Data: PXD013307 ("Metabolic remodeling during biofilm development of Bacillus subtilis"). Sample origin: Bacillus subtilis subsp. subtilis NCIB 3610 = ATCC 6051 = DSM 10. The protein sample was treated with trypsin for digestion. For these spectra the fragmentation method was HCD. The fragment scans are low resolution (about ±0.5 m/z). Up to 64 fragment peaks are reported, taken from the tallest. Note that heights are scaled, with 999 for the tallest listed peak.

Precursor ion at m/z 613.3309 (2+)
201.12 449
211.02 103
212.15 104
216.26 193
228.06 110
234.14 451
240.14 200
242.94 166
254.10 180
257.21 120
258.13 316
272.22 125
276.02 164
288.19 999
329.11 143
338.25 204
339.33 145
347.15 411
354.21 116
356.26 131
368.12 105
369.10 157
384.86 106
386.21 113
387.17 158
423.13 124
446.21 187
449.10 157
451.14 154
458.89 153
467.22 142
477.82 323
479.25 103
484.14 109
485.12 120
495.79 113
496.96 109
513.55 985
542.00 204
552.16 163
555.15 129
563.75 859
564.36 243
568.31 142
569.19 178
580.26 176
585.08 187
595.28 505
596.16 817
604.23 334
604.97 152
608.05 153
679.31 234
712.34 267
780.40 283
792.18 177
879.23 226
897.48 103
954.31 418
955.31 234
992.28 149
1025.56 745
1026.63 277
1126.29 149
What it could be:
  VTAGGQHEVLSK	confident, 99%
Modifications: none; Theoretical neutral mass: 1224.6463 Da; Share of listed intensity explained: 47%; Backbone bonds with an ion: 9 of 11; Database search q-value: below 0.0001; Stretches of unproven order: H7-E8, S11-K12
Labelled peaks:
513.55: y10²⁺
563.75: y11²⁺
1025.56: y10
234.14: y2
201.12: b2
954.31: y9
347.15: y3
604.23: p-H2O²⁺
477.82: y9²⁺
780.40: b8
1026.63: y10+i
712.34: y6
955.31: y9+i
879.23: b9
446.21: y4
254.10: b3-H2O
992.28: b10
329.11: b4
272.22: b3
386.21: b5
368.12: b5-H2O
897.48: y8